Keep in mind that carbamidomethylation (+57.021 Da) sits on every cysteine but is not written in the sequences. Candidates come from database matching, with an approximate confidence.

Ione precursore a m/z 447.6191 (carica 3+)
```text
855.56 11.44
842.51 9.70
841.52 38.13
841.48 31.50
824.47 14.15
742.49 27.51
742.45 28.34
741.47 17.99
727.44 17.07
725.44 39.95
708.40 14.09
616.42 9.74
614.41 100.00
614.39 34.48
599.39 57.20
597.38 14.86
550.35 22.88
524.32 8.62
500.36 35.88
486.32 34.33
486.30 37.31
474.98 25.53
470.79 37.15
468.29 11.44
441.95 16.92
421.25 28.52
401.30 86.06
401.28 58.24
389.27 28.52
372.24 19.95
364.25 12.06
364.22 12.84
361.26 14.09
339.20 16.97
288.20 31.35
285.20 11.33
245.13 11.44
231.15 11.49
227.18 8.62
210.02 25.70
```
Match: KIFPLQNVLIR, confident
Calculated monoisotopic mass: 1339.8340 Da
Precursor mass error: +1.1 ppm
Backbone bonds with an ion: 6 of 10
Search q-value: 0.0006
Measured neutral mass: 1339.835 Da
Stretches of unproven order: K1-P4, I10-R11
Assignments:
- 401.28: y3
- 599.39: b5
- 725.44: y6-NH3
- 486.30: b4
- 470.79: b8^2
- 500.36: y4
- 614.39: y5
- 841.48: b7
- 288.20: y2
- 421.25: b7^2
- 742.45: y6
- 727.44: b6
- 339.20: PLQ internal
- 441.95: prec-NH3^3
- 597.38: y5-NH3
- 824.47: b7-NH3
- 361.26: a3
- 468.29: b4-H2O
- 855.56: y7
- 227.18: LI internal

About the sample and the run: The proteins were cleaved with trypsin.